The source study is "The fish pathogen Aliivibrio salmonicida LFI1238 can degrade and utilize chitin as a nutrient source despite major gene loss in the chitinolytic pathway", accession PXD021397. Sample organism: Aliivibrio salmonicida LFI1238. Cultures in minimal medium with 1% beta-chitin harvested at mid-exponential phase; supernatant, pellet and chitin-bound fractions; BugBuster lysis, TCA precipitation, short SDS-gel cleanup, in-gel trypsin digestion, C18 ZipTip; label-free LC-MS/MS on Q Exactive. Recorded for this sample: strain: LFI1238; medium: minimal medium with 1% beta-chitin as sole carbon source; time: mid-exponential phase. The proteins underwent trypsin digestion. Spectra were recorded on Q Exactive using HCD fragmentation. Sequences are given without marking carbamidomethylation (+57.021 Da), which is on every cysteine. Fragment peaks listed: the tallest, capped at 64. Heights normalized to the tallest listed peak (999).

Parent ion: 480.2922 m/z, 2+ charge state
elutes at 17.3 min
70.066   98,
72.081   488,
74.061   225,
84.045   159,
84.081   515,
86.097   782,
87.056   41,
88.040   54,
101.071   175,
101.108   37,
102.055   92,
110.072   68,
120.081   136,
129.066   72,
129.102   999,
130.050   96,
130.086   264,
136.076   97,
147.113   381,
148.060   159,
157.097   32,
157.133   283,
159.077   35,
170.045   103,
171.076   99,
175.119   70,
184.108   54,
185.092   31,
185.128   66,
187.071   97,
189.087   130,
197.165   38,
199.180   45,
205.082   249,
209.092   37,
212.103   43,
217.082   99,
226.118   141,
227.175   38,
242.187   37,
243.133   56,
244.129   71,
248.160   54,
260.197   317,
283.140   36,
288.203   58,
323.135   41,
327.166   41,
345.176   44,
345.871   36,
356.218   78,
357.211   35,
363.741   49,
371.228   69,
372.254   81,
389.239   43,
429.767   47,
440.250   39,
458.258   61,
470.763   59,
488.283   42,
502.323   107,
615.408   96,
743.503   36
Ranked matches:
- TDKIIELK (confidence 0.99)
Mods: none
Formula: C43H78N10O14
Backbone bonds with an ion: 7 of 7
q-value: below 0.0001
Observed mass: 958.570 Da
Fragment assignments:
m/z 74.061: a1
m/z 84.045: imm(E-18)
m/z 84.081: imm(K-17)
m/z 86.097: imm(L/I)
m/z 88.040: imm(D)
m/z 101.108: imm(K)
m/z 102.055: imm(E)
m/z 129.102: y1-18
m/z 130.086: y1-17
m/z 147.113: y1
m/z 189.087: a2
m/z 217.082: b2
m/z 242.187: y2-18
m/z 260.197: y2
m/z 327.166: b3-18
m/z 345.176: b3
m/z 356.218: internal IIE
m/z 357.211: internal DKI
m/z 363.741: y6-17^2
m/z 371.228: y3-18
m/z 372.254: y6^2
m/z 389.239: y3
m/z 429.767: y7^2
m/z 440.250: b4-18
m/z 458.258: b4
m/z 502.323: y4
m/z 615.408: y5
m/z 743.503: y6